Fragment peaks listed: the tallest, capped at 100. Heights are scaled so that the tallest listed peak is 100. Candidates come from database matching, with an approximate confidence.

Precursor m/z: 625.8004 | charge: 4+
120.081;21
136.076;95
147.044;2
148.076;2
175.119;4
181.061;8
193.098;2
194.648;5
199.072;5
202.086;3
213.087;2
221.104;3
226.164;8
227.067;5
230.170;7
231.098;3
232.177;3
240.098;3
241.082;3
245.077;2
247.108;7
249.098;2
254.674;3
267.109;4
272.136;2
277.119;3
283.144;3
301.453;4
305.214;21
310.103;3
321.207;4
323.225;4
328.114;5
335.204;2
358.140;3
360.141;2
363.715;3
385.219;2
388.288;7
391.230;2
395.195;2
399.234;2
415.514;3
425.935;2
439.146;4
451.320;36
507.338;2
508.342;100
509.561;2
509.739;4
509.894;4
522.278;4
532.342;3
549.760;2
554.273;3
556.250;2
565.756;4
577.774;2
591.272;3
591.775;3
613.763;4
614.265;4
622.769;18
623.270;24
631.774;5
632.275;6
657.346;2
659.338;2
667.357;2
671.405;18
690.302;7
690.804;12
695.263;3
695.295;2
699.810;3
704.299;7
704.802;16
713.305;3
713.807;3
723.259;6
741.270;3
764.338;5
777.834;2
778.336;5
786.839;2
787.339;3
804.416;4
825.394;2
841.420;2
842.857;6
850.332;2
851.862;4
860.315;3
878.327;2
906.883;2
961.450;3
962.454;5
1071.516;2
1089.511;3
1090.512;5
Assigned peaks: {"y1 +K[+304.2071]": 451.32, "y1^2+": 226.16, "y2 +G": 508.34, "y2^2+": 254.67, "y3 +Y": 671.41, "b2 +ED": 245.08, "b6": 741.27, "b7 +H": 878.33, "b10^2+ +LRD": 631.77, "b11^2+ +Y": 713.31, "b12^2+ +F": 786.84, "b2-H2O": 227.07, "b3-H2O": 328.11, "b6-H2O": 723.26, "b7-H2O": 860.32, "b10-H2O^2+": 622.77, "b11-H2O^2+": 704.30, "b12-H2O^2+": 777.83, "b14-NH3^2+": 906.88, "a7": 850.33, "int TE-H2O": 213.09, "int TE": 231.10, "int EH-H2O": 249.10, "int EH": 267.11, "int RD": 272.14, "int FE": 277.12, "int TEE": 360.14, "int LRD": 385.22, "int HLRD": 522.28, "Imm-F": 120.08, "Imm-Y": 136.08, "tag ion": 305.21, "b10-H2O^2+ 13C": 623.27, "b10^2+ 13C": 632.28, "b11^2+ 13C": 713.81, "b12^2+ 13C": 787.34}
Suggested sequence: EDTEEHHLRDYFEQYGK[+304.2071]
Est. probability: 0.99
Molecular formula: C104[13C]7H159N27[15N]2O37
Calculated mass: 2499.1627 Da
Intensity explained: 64%
Measured neutral mass: 2499.172 Da

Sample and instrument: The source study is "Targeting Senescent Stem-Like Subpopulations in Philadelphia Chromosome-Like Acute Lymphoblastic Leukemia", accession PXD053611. The sample was taken from Mus musculus. Cells were lysed, digested, desalted and labelled with TMT16, then pooled. The pool was separated by high-pH HPLC into 40 fractions concatenated to 20. Phosphopeptides were enriched with TiO2 and analysed on a Q Exactive HF. Experimental condition: run type: fraction series; material: leukemia cells from xenograft; health: CRLF2-rearranged Ph-like B-cell acute lymphoblastic leukemia; treatment: ruxolitinib in vivo; extract: TiO2 phosphopeptide enrichment; mixed channels: ruxolitinib 0, 3, 7, 28, 56 days in two xenograft models; fraction: 10. Enzymatic digestion was performed using trypsin. Setup: Q Exactive HF, HCD.